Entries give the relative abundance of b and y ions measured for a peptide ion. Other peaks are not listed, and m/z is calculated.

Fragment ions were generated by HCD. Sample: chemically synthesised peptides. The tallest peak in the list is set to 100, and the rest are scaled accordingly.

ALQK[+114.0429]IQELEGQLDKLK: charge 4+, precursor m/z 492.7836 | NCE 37
147.113	35	y1
185.128	51	b2
194.650	2	y3²⁺
260.197	32	y2
278.166	6	b4²⁺
308.705	4	y5²⁺
313.187	19	b3
372.734	2	y6²⁺
388.292	46	y3
401.245	16	y7²⁺
465.766	14	y8²⁺
503.319	55	y4
522.308	13	y9²⁺
555.325	30	b4
586.830	4	y10²⁺
616.403	59	y5
650.859	3	y11²⁺
668.409	8	b5
744.461	11	y6
796.468	2	b6
801.483	100	y7
930.525	57	y8
1043.609	16	y9
1172.652	6	y10

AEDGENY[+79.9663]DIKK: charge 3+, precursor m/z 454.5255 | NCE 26
147.113	7	y1
194.650	2	y3²⁺
201.087	23	b2
275.208	5	y2
316.114	2	b3
373.678	1	y5²⁺
388.292	4	y3
430.699	7	y6²⁺
495.221	3	y7²⁺
503.319	4	y4
523.731	34	y8²⁺
581.245	100	y9²⁺
645.766	13	y10²⁺
746.348	7	y5
860.391	13	y6
989.434	1	y7
1046.455	1	y8

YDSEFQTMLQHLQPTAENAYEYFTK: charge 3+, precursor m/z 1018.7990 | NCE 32
147.113	15	y1
248.160	39	y2
279.098	96	b2
366.130	33	b3
395.229	38	y3
495.172	21	b4
558.292	43	y4
642.241	8	b5
687.335	30	y5
717.333	18	y12²⁺
747.340	7	b12²⁺
770.299	4	b6
850.398	26	y6
871.347	3	b7
906.434	16	y15²⁺
921.435	16	y7
945.938	3	b16²⁺
970.463	3	y16²⁺
1027.005	6	y17²⁺
1035.478	25	y8
1092.525	9	y18²⁺
1115.471	3	b9
1143.049	19	y19²⁺
1164.521	15	y9
1207.078	6	y20²⁺
1235.558	18	y10
1243.530	2	b10
1280.612	14	y21²⁺
1336.606	13	y11
1380.589	8	b11
1433.658	100	y12
1446.163	3	y24²⁺
1493.673	5	b12
1561.717	13	y13
1621.732	7	b13
1674.801	13	y14
1811.860	8	y15

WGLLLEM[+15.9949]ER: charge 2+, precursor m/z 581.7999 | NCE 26
175.119	4	y1
244.108	70	b2
304.162	5	y2
347.165	2	y5²⁺
357.192	60	b3
403.707	3	y6²⁺
451.197	19	y3
460.250	6	y7²⁺
470.276	18	b4
580.240	58	y4
583.360	7	b5
693.324	100	y5
806.408	90	y6
919.492	30	y7
976.513	53	y8

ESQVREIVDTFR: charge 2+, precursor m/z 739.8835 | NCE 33
175.119	35	y1
423.235	100	y3
538.262	6	y4
637.330	12	y5
675.362	41	y11²⁺
750.414	12	y6
879.457	12	y7
941.505	6	b8
1056.532	76	b9
1157.580	6	b10
1304.648	6	b11

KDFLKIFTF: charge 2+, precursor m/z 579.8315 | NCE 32
166.086	62	y1
244.129	26	b2
267.134	100	y2
391.198	14	b3
414.202	11	y3
446.768	7	b7²⁺
458.271	4	y7²⁺
497.292	12	b8²⁺
504.282	43	b4
632.377	29	b5
655.381	32	y5
745.461	31	b6
768.465	12	y6
892.529	32	b7
915.534	26	y7
993.577	14	b8
1030.561	32	y8

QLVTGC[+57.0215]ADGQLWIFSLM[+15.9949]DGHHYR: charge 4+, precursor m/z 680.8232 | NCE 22
242.150	5	b2
341.218	6	b3
442.266	2	b4
464.556	5	y11³⁺
522.738	3	y8²⁺
526.582	18	y12³⁺
564.277	11	y13³⁺
566.254	16	y9²⁺
625.970	2	y15³⁺
639.788	70	y10²⁺
659.318	10	b6
696.330	70	y11²⁺
730.355	6	b7
760.342	3	y19³⁺
789.370	100	y12²⁺
794.025	10	y20³⁺
827.048	3	y21³⁺
845.382	9	b8
845.912	39	y13²⁺
902.404	3	b9
909.941	7	y14²⁺
938.452	18	y15²⁺
995.965	14	y16²⁺
1030.462	21	b10
1031.484	15	y17²⁺
1143.546	17	b11

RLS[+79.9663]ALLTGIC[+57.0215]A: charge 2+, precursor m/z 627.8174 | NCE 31
250.086	100	y2
270.192	4	b2
363.170	3	y3
418.225	1	b7²⁺
420.191	1	y4
437.191	1	b3
446.736	1	b8²⁺
508.228	3	b4
521.239	3	y5
621.312	13	b5
734.396	18	b6
818.444	4	y8
835.444	2	b7
892.465	33	b8
1005.549	44	b9